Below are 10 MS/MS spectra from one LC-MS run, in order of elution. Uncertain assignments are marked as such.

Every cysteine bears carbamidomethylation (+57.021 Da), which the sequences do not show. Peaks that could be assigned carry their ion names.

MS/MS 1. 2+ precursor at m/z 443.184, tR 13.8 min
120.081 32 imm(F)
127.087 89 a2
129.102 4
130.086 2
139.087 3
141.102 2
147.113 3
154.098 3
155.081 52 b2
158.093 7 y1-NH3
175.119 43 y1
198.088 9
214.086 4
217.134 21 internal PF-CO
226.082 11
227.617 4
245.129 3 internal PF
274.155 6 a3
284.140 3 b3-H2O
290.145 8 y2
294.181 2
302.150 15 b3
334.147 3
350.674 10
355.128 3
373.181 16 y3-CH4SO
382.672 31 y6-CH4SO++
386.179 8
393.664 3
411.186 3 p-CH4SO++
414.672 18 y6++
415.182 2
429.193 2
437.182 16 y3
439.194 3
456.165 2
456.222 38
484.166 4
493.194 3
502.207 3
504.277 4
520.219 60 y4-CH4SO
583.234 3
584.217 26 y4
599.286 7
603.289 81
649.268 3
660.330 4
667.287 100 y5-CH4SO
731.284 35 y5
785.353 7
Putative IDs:
1. GPFM[Oxidation]M[Oxidation]DR - 99%
Share of listed intensity explained: 71% | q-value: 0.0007

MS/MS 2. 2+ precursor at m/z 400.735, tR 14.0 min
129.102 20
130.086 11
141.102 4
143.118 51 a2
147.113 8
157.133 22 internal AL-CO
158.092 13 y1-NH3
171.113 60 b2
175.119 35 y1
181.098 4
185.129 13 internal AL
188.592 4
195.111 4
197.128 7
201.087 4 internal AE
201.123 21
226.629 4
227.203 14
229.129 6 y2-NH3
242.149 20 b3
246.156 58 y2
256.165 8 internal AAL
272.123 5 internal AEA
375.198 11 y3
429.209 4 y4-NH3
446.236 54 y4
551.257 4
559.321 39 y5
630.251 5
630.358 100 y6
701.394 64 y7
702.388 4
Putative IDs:
1. VAALAEAR - 99%
Share of listed intensity explained: 83% | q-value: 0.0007

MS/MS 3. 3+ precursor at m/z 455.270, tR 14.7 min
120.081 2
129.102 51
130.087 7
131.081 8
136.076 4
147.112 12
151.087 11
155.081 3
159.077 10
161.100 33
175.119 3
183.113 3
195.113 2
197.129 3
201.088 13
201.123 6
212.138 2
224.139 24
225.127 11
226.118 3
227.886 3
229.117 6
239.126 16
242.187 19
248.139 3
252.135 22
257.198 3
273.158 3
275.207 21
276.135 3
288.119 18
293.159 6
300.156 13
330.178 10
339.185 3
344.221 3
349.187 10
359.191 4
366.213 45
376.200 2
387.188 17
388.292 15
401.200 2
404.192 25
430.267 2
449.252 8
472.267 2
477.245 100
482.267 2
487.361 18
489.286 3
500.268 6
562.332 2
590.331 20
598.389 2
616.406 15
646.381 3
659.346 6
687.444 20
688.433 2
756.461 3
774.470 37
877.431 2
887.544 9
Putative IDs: not identified

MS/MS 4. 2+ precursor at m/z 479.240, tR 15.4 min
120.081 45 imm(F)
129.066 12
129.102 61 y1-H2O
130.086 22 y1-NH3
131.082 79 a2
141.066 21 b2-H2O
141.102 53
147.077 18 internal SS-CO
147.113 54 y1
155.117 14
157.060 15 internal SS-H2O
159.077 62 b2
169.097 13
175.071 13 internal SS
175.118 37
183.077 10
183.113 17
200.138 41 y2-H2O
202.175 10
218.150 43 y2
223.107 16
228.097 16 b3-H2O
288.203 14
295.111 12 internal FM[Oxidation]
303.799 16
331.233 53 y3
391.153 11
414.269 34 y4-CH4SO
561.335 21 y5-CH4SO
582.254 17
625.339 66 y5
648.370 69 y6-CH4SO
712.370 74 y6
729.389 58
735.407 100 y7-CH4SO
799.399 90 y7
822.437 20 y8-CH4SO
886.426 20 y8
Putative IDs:
1. ASSSFM[Oxidation]LAK - 99%
Share of listed intensity explained: 78% | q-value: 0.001

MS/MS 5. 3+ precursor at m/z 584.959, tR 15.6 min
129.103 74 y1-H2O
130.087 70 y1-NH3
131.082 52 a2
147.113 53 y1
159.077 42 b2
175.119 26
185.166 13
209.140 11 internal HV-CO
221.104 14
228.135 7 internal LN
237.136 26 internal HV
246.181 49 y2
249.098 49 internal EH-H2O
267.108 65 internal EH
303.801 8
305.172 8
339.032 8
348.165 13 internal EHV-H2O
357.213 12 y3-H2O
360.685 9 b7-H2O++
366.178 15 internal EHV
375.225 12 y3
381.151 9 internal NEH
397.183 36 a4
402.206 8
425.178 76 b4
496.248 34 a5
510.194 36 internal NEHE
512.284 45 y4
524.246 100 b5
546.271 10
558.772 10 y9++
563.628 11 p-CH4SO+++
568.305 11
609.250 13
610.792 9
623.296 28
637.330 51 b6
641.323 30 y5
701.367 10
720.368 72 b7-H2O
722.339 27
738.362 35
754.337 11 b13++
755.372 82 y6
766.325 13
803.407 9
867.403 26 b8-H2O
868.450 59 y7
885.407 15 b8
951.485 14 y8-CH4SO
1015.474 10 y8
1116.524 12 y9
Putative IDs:
1. SAEHVLTM[Oxidation]LNEHEVK - 99%
Share of listed intensity explained: 84% | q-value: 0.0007

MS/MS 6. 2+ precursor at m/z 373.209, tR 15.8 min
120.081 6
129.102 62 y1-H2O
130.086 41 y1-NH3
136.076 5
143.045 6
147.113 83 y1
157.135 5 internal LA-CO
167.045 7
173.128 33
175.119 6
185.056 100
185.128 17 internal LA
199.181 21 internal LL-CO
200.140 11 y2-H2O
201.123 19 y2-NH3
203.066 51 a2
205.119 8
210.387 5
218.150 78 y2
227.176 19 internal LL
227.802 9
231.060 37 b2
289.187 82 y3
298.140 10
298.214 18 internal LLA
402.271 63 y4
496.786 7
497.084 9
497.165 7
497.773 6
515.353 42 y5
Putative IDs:
1. DDLLAAK - 99%
Share of listed intensity explained: 74% | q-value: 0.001

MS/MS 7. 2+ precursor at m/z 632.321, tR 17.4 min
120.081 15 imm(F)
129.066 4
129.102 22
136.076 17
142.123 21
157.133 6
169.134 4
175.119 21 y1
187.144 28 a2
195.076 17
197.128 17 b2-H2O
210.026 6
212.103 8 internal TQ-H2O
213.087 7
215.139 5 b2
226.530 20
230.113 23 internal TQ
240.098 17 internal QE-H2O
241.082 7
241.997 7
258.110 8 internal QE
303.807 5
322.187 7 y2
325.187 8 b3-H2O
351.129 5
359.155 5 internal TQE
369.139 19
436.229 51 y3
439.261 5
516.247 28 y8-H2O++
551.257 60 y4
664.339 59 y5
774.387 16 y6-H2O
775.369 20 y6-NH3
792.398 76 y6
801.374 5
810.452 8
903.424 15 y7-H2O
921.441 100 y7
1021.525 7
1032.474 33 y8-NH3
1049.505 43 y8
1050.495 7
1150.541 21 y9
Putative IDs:
1. LTQEQLDNFR - 99%
Share of listed intensity explained: 77% | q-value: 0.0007

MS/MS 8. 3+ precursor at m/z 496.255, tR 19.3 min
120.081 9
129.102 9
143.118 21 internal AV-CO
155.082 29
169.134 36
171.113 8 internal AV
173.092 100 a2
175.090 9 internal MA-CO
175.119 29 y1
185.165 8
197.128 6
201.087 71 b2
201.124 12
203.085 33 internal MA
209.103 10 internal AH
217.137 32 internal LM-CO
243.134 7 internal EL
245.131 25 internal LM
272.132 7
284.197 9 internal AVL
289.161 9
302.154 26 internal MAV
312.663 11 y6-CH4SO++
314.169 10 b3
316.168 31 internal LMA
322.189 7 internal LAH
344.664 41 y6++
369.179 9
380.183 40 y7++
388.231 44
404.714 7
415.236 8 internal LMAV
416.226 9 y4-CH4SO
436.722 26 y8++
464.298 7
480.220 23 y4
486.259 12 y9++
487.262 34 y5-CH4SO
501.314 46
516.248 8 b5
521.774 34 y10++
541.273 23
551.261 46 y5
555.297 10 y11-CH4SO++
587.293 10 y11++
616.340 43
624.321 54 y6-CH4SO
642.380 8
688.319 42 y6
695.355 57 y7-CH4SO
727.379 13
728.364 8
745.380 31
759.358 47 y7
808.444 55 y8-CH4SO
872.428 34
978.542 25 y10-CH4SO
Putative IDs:
1. AELMAVLAHAGM[Oxidation]TR - 99%
Share of listed intensity explained: 72% | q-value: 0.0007

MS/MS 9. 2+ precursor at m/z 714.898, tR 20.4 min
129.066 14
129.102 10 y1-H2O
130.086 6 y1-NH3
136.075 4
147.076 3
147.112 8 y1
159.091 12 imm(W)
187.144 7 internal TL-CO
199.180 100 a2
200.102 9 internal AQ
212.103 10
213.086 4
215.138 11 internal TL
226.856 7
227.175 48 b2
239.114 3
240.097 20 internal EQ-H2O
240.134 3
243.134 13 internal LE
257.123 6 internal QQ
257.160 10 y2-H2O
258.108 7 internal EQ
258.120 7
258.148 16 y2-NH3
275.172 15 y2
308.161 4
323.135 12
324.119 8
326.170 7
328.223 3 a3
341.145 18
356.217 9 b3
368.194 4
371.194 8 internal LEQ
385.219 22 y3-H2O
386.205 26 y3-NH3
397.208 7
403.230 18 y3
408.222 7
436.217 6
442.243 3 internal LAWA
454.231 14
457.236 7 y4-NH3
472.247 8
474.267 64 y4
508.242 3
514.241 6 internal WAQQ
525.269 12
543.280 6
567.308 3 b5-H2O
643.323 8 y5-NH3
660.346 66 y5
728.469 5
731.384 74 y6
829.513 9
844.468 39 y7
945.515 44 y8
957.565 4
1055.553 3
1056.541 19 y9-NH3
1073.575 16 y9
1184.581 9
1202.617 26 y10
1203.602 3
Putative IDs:
1. LLEQTLAWAQQK - 99%
Share of listed intensity explained: 79% | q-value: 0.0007

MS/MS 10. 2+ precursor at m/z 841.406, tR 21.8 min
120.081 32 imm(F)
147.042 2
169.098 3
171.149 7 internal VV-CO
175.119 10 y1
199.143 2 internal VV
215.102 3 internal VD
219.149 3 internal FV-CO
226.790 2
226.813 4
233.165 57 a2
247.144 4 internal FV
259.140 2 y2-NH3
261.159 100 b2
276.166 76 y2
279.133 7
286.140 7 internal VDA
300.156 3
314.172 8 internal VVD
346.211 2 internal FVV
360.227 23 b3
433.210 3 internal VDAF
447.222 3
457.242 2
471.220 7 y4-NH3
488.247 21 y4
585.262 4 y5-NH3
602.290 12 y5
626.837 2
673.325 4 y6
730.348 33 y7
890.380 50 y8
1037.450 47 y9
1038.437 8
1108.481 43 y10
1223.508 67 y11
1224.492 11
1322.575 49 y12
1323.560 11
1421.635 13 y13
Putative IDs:
1. LFVVDAFCGANPDTR - 99%
Share of listed intensity explained: 92% | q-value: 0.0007

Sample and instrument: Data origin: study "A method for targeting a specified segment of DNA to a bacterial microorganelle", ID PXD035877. Sample from Escherichia coli. The study repurposes the Citrobacter freundii propanediol utilisation (Pdu) microcompartment, expressed in Escherichia coli, to package a specified DNA segment via an engineered LacI repressor targeted into the shell lumen. Twin-Strep-tagged microcompartments were affinity-purified, separated by SDS-PAGE, and selected gel bands were analysed by mass spectrometry to identify shell proteins and the PduD(1-18)-LacI-EGFP fusion. Experimental condition: strain: JW0336 (Keio collection, lacI deletion); material: affinity-purified Pdu microcompartments; treatment: L-arabinose induction; dose: 0.4% L-arabinose; time: 1 h induction; medium: M9 minimal medium with 0.2% glucose; extract: SDS-PAGE gel band tryptic digest; method: nanoLC C18, solariX XR FT-ICR, HCD MS/MS. The proteins were cleaved with trypsin. The peptide ions were fragmented by HCD.